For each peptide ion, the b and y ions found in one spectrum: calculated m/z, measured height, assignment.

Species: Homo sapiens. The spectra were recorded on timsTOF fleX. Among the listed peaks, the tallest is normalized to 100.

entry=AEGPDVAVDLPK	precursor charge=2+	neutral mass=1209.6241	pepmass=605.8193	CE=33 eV
#Ion m/z  I(rel) (%)  label
569.257  27  b6
739.362  8  b8
856.477  15  y8
953.530  18  y9
967.473  9  b10
1010.552  100  y10
1139.594  17  y11

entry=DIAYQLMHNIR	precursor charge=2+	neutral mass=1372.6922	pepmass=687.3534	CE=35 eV
#Ion m/z  I(rel) (%)  label
783.429  17  y6
911.488  100  y7
1074.551  100  y8
1086.504  52  b9
1145.588  35  y9

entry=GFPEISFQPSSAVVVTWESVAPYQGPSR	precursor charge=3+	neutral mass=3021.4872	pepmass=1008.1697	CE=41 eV
#Ion m/z  I(rel) (%)  label
804.400  42  y7
875.437  47  y8
906.436  10  b8
974.505  50  y9
1010.510  100  y19(2+)
1059.037  34  y20(2+)
1061.537  50  y10

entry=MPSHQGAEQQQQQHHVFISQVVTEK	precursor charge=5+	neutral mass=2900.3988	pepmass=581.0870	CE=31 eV
#Ion m/z  I(rel) (%)  label
581.250  81  b5
840.447  54  y14(2+)
876.885  52  b15(2+)
903.515  22  y8
904.476  38  y15(2+)
926.419  47  b16(2+)
966.410  25  b9
968.505  56  y16(2+)
999.953  100  b17(2+)
1050.583  54  y9
1149.651  13  y10

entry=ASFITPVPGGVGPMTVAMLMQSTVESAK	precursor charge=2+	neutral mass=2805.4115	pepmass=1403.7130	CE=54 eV
#Ion m/z  I(rel) (%)  label
927.493  100  b10
980.472  56  y9
1026.562  29  b11
1093.556  52  y10
1311.677  54  b14

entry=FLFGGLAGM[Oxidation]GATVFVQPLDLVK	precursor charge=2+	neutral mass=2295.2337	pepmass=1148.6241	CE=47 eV
#Ion m/z  I(rel) (%)  label
910.449  12  b9
911.556  55  y8
967.471  42  b10
1038.508  26  b11
1058.625  100  y9
1139.555  44  b12
1258.741  42  y11
1386.799  27  y13

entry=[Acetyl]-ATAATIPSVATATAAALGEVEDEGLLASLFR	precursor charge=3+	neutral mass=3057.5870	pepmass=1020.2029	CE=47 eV
#Ion m/z  I(rel) (%)  label
854.462  18  b9
876.530  100  y8
1005.573  75  y9
1120.600  72  y10
1249.642  15  y11

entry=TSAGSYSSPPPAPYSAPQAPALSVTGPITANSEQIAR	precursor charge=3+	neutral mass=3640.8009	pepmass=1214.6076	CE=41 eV
#Ion m/z  I(rel) (%)  label
888.453  32  y8
912.994  73  y18(2+)
935.411  52  b10
948.513  33  y19(2+)
989.501  32  y9
1061.069  100  y21(2+)
1103.500  82  b12

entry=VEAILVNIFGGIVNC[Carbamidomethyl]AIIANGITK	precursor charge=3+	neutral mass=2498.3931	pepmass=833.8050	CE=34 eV
#Ion m/z  I(rel) (%)  label
739.435  22  b7
829.514  25  y8
852.519  23  b8
880.990  65  y17(2+)
900.551  55  y9
938.011  59  y18(2+)
987.546  100  y19(2+)
999.587  73  b9
1044.088  31  y20(2+)
1056.609  27  b10
1060.582  71  y10
1100.630  63  y21(2+)
1113.630  42  b11
1136.148  20  y22(2+)
1174.625  56  y11
1226.714  26  b12

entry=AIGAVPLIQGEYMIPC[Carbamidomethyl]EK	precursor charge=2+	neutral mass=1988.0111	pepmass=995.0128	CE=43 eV
#Ion m/z  I(rel) (%)  label
863.535  39  b9
920.556  13  b10
940.427  100  y7
1049.599  76  b11
1069.469  19  y8
1126.491  45  y9
1212.662  40  b12
1254.549  39  y10

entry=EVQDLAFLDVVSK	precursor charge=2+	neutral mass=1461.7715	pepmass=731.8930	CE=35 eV
#Ion m/z  I(rel) (%)  label
803.393  56  b7
807.461  17  y7
878.498  30  y8
991.582  51  y9
1031.504  38  b9
1106.609  100  y10
1234.668  38  y11